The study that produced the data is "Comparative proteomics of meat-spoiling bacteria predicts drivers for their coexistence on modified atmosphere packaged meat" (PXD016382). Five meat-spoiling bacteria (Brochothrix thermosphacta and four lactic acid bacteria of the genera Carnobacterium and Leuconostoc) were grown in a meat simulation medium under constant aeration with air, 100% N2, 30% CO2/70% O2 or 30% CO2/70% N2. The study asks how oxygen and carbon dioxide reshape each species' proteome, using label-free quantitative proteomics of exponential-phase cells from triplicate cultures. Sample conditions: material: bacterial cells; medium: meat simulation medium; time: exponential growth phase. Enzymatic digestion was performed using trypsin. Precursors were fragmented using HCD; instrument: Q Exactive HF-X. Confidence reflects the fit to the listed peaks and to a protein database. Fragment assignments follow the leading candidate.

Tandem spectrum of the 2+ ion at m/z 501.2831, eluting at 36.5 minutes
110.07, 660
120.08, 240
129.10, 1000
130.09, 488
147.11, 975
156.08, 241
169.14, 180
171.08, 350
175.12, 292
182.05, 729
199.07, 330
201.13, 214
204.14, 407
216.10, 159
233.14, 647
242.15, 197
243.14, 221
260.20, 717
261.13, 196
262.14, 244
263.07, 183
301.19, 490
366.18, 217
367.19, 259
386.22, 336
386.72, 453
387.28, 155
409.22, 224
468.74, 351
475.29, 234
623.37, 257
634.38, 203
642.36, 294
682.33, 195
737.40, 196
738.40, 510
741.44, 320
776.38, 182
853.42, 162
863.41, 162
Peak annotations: y1 (147.11), y2 (204.14), y3 (301.19), y7 (642.36), y8 (741.44), b2 (261.13), y1-H2O (129.10), y1-NH3 (130.09), a2 (233.14)
Best hit: M[+15.9949]IVGLGNPGK
How sure: 99%
Alternatives: n/a
Calculated mass: 1000.5376 Da
Matched intensity: 35%
Bond coverage: 5 of 9
Protein match: Peptidyl-tRNA hydrolase (pth, A0A1D2L0H7)
Residues: 3-12
Protein's organism: Brochothrix thermosphacta
Measured neutral mass: 1000.552 Da
Order not fixed by the main ion series: M1-I2, G4-N7